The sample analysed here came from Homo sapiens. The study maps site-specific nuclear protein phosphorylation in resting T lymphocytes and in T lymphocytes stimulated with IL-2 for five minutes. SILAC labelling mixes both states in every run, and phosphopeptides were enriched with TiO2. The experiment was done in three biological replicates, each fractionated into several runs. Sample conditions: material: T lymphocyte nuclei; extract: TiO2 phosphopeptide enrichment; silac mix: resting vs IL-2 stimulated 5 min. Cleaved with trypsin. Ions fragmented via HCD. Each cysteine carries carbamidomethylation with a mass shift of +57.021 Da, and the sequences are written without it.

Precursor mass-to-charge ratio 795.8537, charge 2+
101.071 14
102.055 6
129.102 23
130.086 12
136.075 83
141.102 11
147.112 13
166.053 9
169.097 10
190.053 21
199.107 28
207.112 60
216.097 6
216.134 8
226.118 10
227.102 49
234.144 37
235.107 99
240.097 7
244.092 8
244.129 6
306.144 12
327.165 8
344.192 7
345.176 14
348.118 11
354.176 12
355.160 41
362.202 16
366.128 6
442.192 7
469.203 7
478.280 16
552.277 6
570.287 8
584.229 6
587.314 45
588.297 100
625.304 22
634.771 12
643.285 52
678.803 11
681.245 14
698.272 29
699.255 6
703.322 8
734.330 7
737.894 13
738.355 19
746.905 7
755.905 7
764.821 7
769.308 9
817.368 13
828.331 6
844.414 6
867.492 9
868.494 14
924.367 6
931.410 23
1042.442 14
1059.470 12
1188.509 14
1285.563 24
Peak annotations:
- immonium Q, 101.071
- immonium E, 102.055
- y1-H2O, 129.102
- y1-NH3, 130.086
- immonium Y, 136.075
- AP-CO internal, 141.102
- y1, 147.112
- AP internal, 169.097
- PE-CO internal, 199.107
- a2, 207.112
- QS internal, 216.097
- y2-H2O, 216.134
- PE internal, 227.102
- y2, 234.144
- b2, 235.107
- b3, 306.144
- y3-H2O, 344.192
- y3-NH3, 345.176
- PEQ internal, 355.160
- y3, 362.202
- PQ(+0.98)QS internal, 442.192
- PEQN internal, 469.203
- y5-H2O, 570.287
- y5, 588.297
- y11-NH3++, 634.771
- y11++, 643.285
- y12++, 678.803
- PEQNND internal, 698.272
- y6, 703.322
- y7, 817.368
- y8, 931.410
- y9-NH3, 1042.442
- y9, 1059.470
- y10, 1188.509
- y11, 1285.563
Candidates:
#1 YAAPEQNNDPQ(+0.98)QSK (0.90)
#2 YAAPEQNN(+0.98)DPQQSK (0.05)
Same sequence; the site is what is uncertain.
Elemental formula: C66H99N19O27
Calculated monoisotopic mass: 1589.6958 Da
Precursor error: -1.8 ppm
Matched intensity: 73%
Cleavages seen: 11 of 13
Source protein: WD repeat-containing protein 36 (WDR36, Q8NI36)
Position in protein: 745-758
Taxon: Homo sapiens
Measured neutral mass: 1589.693 Da
Residues whose order the peaks leave open: Y1-A2, P10-Q11